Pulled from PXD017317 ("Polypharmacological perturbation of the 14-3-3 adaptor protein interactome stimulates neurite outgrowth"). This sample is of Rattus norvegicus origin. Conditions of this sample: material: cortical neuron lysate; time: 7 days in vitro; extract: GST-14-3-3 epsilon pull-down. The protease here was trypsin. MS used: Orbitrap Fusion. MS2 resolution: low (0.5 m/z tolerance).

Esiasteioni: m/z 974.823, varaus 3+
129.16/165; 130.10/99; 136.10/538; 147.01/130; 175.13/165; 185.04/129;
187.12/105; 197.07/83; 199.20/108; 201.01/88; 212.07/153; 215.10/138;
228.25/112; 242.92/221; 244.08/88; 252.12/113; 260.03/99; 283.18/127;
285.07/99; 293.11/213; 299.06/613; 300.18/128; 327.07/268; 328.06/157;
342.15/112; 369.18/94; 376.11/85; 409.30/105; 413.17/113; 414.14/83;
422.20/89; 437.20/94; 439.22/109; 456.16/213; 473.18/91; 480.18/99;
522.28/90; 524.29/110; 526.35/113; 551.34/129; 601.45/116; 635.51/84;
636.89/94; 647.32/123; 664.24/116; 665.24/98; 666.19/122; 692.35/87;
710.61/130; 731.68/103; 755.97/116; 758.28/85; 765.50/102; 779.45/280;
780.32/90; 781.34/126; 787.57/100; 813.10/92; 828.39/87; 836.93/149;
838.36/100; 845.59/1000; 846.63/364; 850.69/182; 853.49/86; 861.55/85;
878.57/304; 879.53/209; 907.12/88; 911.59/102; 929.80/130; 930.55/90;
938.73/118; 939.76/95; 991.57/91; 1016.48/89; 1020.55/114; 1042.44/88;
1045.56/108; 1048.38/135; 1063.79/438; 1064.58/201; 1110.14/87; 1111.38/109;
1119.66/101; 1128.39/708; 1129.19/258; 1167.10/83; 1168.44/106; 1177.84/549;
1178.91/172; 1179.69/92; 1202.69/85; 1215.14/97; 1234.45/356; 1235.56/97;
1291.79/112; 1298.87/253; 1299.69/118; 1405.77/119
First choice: YYELVESYADQRPESSLLNLITYR - 99%
Modifications: none
Elemental formula: C132H200N32O43
Calculated mass: 2921.4447 Da
Intensity explained: 38%
Bonds covered: 12 of 23
Observed mass: 2921.447 Da
Explained peaks:
ion	m/z
immonium Y	136.10
y1	175.13
a2	299.06
b2	327.07
y3-17	422.20
y3	439.22
b3	456.16
y6	779.45
y6 13C	780.32
y13^2	781.34
y14^2	845.59
y16^2	938.73
y18^2	1063.79
y19^2	1128.39
y20^2	1177.84
y21^2	1234.45
y22^2	1298.87
y12	1405.77